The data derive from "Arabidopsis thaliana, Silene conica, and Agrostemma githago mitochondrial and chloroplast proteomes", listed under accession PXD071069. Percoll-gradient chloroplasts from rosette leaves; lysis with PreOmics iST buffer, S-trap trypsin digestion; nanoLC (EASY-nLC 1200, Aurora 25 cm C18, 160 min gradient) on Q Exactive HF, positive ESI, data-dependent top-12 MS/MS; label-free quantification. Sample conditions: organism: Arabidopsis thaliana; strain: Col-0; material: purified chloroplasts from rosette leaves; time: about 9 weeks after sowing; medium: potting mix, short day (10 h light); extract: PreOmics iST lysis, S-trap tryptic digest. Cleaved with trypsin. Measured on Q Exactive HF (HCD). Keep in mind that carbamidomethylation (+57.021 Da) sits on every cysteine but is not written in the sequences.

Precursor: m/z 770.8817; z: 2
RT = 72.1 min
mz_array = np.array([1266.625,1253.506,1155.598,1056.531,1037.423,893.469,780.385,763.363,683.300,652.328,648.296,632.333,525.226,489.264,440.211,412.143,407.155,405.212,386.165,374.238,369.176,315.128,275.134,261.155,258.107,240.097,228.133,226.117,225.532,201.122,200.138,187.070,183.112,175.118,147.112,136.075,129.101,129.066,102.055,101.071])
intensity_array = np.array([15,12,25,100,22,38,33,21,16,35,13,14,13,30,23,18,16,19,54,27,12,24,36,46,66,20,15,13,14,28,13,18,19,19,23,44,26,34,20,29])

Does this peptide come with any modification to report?
No, none.

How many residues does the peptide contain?
Its length is 13 residues.

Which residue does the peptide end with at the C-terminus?
Lysine, K.

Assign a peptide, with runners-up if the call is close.
AGEQVYIQYDLNK
ID confidence: fairly confident, 90%

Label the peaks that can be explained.
a2 101.07
imm(E) 102.06
b2 129.07
y1-H2O 129.10
imm(Y) 136.08
y1 147.11
internal GE 187.07
internal QV-CO 200.14
internal QV 228.13
b3-H2O 240.10
b3 258.11
y2 261.16
internal GEQ 315.13
y3 374.24
b4 386.17
internal YIQ 405.21
internal QYD 407.16
y4 489.26
b6 648.30
y5 652.33
y6-NH3 763.36
y6 780.39
y7 893.47
y8 1056.53
y9 1155.60
y10-NH3 1266.63

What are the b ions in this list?
b2, b3, b4 and b6.